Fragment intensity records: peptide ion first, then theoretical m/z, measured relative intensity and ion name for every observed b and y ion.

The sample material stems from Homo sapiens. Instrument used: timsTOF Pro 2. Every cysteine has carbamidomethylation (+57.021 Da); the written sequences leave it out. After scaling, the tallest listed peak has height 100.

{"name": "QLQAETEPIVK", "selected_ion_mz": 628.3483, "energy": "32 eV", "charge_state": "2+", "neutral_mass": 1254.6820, "ions": [[242.150,35,"b2"],[246.181,54,"y2"],[370.208,48,"b3"],[456.318,54,"y4"],[585.361,39,"y5"],[686.408,100,"y6"],[815.451,58,"y7"],[886.488,58,"y8"],[1010.515,41,"b9"],[1014.547,64,"y9"],[1127.631,17,"y10"]]}

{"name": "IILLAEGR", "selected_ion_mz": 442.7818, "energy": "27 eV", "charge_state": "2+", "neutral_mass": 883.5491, "ions": [[361.183,29,"y3"],[432.220,27,"y4"],[545.304,28,"y5"],[658.388,100,"y6"],[771.472,26,"y7"]]}

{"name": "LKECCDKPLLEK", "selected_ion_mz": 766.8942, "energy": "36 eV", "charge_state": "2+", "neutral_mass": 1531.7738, "ions": [[242.186,84,"b2"],[276.155,52,"y2"],[371.229,62,"b3"],[502.324,44,"y4"],[599.376,100,"y5"],[727.471,60,"y6"],[806.317,66,"b6"],[842.498,36,"y7"],[934.412,30,"b7"],[1144.549,26,"b9"],[1162.559,53,"y9"],[1257.633,31,"b10"]]}

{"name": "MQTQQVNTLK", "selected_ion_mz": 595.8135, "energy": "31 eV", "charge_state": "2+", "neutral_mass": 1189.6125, "ions": [[260.106,67,"b2"],[361.154,41,"b3"],[361.245,100,"y3"],[475.287,39,"y4"],[489.213,67,"b4"],[574.356,60,"y5"],[702.414,73,"y6"],[830.473,23,"y7"],[931.521,40,"y8"],[1059.579,37,"y9"]]}

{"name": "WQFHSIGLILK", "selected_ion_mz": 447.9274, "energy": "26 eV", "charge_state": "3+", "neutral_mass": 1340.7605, "ions": [[440.784,19,"y8²⁺"],[514.319,83,"y9²⁺"],[543.386,94,"y5"],[656.471,73,"y6"],[686.305,20,"b5"],[743.503,100,"y7"],[856.410,81,"b7"],[969.494,72,"b8"]]}

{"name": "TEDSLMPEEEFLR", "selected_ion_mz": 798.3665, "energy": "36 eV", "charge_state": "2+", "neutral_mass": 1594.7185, "ions": [[433.157,100,"b4"],[546.241,84,"b5"],[677.281,40,"b6"],[693.357,48,"y5"],[822.399,25,"y6"],[919.452,77,"y7"],[1050.492,61,"y8"],[1163.577,42,"y9"],[1365.635,25,"y11"]]}

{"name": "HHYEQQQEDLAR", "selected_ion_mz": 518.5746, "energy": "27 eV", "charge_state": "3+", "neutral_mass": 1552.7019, "ions": [[246.156,50,"y2"],[275.125,46,"b2"],[284.119,52,"b4²⁺"],[348.148,72,"b5²⁺"],[359.240,63,"y3"],[412.178,100,"b6²⁺"],[438.188,64,"b3"],[474.267,91,"y4"],[567.231,64,"b4"],[598.242,78,"b9²⁺"],[603.310,88,"y5"],[695.290,52,"b5"],[731.368,29,"y6"],[823.348,43,"b6"],[951.407,17,"b7"],[987.485,12,"y8"]]}

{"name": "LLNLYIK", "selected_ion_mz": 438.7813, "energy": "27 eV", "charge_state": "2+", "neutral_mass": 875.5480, "ions": [[260.197,81,"y2"],[341.218,56,"b3"],[423.260,66,"y3"],[536.344,23,"y4"],[617.366,33,"b5"],[650.387,100,"y5"],[763.471,41,"y6"]]}

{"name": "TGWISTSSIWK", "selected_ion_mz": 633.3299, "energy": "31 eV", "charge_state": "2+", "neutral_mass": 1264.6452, "ions": [[333.192,66,"y2"],[345.156,100,"b3"],[458.240,88,"b4"],[533.308,59,"y4"],[620.340,59,"y5"],[721.388,66,"y6"],[808.420,81,"y7"],[921.504,45,"y8"]]}

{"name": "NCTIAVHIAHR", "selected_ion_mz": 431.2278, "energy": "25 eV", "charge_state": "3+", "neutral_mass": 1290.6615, "ions": [[317.183,100,"y5²⁺"],[383.215,70,"y3"],[402.235,72,"y7²⁺"],[496.299,79,"y4"],[559.282,78,"b10²⁺"],[803.464,26,"y7"],[916.548,32,"y8"]]}

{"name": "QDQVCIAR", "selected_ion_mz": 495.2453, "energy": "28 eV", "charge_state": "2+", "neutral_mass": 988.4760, "ions": [[244.093,38,"b2"],[246.156,44,"y2"],[359.240,100,"y3"],[372.151,51,"b3"],[471.220,48,"b4"],[519.271,64,"y4"],[618.339,52,"y5"],[746.398,40,"y6"],[861.425,48,"y7"]]}

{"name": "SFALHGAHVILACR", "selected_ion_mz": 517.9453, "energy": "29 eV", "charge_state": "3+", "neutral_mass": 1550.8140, "ions": [[335.150,62,"y2"],[411.206,15,"b8²⁺"],[460.741,97,"b9²⁺"],[470.263,50,"y8²⁺"],[567.303,66,"y10²⁺"],[623.846,64,"y11²⁺"],[632.355,52,"y5"],[659.364,65,"y12²⁺"],[684.346,100,"b7"],[731.423,69,"y6"],[821.405,56,"b8"],[920.474,32,"b9"],[996.541,39,"y9"]]}